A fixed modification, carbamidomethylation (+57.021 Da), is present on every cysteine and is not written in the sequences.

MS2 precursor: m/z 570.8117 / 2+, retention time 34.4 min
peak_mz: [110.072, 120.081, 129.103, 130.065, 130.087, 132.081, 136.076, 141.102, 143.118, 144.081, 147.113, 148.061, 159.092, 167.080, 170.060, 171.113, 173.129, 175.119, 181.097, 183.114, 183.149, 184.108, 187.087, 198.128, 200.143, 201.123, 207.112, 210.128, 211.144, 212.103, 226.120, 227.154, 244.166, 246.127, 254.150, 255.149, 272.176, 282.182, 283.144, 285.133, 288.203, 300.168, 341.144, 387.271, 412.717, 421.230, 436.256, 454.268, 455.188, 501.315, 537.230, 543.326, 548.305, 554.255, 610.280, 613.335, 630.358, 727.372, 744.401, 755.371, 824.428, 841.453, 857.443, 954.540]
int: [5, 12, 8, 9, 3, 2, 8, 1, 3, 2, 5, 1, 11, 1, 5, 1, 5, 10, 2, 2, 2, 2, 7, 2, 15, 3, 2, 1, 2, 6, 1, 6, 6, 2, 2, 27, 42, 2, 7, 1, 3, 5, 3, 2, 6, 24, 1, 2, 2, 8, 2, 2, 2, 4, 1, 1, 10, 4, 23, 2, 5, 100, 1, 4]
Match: WLPNENVIR
Probability correct: 0.99
PTMs: none
Error: +0.1 ppm
Matched intensity: 62%
Bonds covered: 8 of 8
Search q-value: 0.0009
Source protein: Dihydrolipoyllysine-residue acetyltransferase component of pyruvate dehydrogenase complex, mitochondrial (LAT1, P12695)
Measured neutral mass: 1139.609 Da
Cleavage: one end was not made by the enzyme
Residues the ladder does not order: none
Peak labels:
159.092 imm(W)
175.119 y1
183.149 internal LP-CO
184.108 internal PN-CO
211.144 internal LP
212.103 internal PN
272.176 a2
288.203 y2
300.168 b2
341.144 internal PNE
387.271 y3
412.717 y7-NH3++
421.230 y7++
455.188 internal PNEN
501.315 y4
554.255 internal PNENV
613.335 y5-NH3
630.358 y5
727.372 y6-NH3
744.401 y6
824.428 y7-NH3
841.453 y7
954.540 y8

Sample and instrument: The sample comes from Saccharomyces cerevisiae. Conditions of this sample: material: affinity-purified protein complexes from cell lysate; medium: YPD rich medium; time: grown to OD600 1.0; extract: anti-FLAG or IgG bead affinity purification, on-bead trypsin digest. Proteolysis was carried out with trypsin. The mass spectrometer used was Q Exactive HF, with HCD as the fragmentation method.